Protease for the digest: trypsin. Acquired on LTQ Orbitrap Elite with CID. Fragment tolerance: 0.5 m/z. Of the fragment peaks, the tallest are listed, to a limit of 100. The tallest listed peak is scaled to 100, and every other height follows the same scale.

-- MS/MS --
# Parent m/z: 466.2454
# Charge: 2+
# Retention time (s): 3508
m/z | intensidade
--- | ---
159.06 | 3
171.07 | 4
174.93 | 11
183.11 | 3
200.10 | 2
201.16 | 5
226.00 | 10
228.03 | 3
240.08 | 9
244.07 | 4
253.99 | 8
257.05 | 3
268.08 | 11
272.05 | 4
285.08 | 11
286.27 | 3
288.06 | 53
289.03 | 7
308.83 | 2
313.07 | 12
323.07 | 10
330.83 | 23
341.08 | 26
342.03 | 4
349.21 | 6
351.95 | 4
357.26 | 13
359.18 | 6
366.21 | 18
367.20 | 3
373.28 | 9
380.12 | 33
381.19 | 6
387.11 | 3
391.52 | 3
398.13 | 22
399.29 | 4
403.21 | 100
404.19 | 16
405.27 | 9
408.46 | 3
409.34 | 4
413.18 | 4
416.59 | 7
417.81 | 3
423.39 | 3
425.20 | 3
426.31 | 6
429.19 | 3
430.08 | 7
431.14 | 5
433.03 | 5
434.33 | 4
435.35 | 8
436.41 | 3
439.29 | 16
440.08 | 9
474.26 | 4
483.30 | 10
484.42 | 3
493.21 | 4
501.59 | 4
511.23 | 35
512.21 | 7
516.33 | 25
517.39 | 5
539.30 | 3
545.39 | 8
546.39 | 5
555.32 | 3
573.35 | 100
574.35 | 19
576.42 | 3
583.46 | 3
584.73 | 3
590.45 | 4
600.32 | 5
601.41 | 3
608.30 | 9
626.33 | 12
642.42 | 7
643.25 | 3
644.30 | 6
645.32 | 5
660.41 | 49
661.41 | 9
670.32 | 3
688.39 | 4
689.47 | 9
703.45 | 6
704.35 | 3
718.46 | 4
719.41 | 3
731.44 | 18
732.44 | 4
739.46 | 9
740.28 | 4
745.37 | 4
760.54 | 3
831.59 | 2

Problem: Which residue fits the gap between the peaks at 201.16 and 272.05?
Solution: Spacing 70.89 -> alanine (A), residue mass 71.04.

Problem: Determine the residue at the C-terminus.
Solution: Residue: arginine (R).

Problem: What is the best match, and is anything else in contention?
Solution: EAASGLDIR (near certain)

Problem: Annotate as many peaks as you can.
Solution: 183.11 [b2-H2O], 201.16 [b2], 272.05 [b3], 288.06 [y2], 330.83 [y6 2+], 341.08 [b4-H2O], 359.18 [b4], 366.21 [y7 2+], 398.13 [b5-H2O], 399.29 [b5-H2O iso1], 403.21 [y3], 404.19 [y3 iso1], 511.23 [b6-H2O], 512.21 [b6-H2O iso1], 516.33 [y4], 517.39 [y4 iso1], 555.32 [y5-H2O], 573.35 [y5], 574.35 [y5 iso1], 626.33 [b7-H2O], 644.30 [b7], 660.41 [y6], 661.41 [y6 iso1], 731.44 [y7], 732.44 [y7 iso1], 739.46 [b8-H2O], 740.28 [b8-H2O iso1]

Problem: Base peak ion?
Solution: Ion y5 is the peak at m/z 573.35: the last 5 residues (GLDIR), charge 1+.

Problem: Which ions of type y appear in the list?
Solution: y2, y3, y4, y5, y6 and y7.

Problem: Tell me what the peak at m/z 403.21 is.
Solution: m/z 403.21 corresponds to y3, i.e. the last 3 residues (DIR), charge 1+.